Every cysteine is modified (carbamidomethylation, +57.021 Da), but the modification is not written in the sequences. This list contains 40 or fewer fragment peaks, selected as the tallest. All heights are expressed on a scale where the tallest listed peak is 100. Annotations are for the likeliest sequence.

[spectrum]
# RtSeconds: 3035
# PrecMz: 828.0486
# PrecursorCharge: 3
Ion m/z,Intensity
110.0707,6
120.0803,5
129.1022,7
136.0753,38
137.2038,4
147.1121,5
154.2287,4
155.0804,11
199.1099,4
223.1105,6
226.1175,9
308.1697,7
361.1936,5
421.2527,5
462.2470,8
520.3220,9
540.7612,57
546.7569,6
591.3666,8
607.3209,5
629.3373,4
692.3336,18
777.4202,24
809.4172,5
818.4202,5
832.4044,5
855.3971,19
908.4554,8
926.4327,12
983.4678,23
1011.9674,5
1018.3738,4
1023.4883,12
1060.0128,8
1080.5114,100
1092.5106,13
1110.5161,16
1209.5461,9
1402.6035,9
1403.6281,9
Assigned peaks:
462.2470	y4
692.3336	y6 +TE
855.3971	y7 +Y
926.4327	y8 +A
983.4678	y9 +G
1080.5114	y10 +P
540.7612	y10++
1209.5461	y11 +E
308.1697	b3 +VAH
421.2527	b4 +I
520.3220	b5 +V
591.3666	b6 +A
777.4202	b8 +GE
908.4554	b9 +M
1023.4883	b10 +D
1110.5161	b11 +S
1402.6035	b13 +YE
223.1105	y4-NH3++
1092.5106	b11-H2O
546.7569	b11-H2O++
155.0804	int PG
226.1175	int PGA
110.0707	immonium H
136.0753	immonium Y
Candidate sequences:
1. VAHIVAGEMDSYEPGAYTEGVMR: secure, 99%
Modifications: none
Theoretical neutral mass: 2481.1304 Da
Protein: Catenin alpha-3 (Ctnna3, Q65CL1)
Protein positions: 547-569
Species: Mus musculus
Observed mass: 2481.124 Da
Residues the ladder does not order: V1-H3, G7-E8, T18-E19, G20-R23

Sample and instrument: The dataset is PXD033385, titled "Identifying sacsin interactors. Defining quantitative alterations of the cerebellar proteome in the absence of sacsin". The study covers Homo sapiens and Mus musculus. Sample conditions: strain: C57BL/6; material: cerebellum; genotype: wild type; extract: whole tissue lysate (8 M urea); method: Orbitrap Exploris 480. Proteolytic enzyme: trypsin. The data were collected using HCD fragmentation.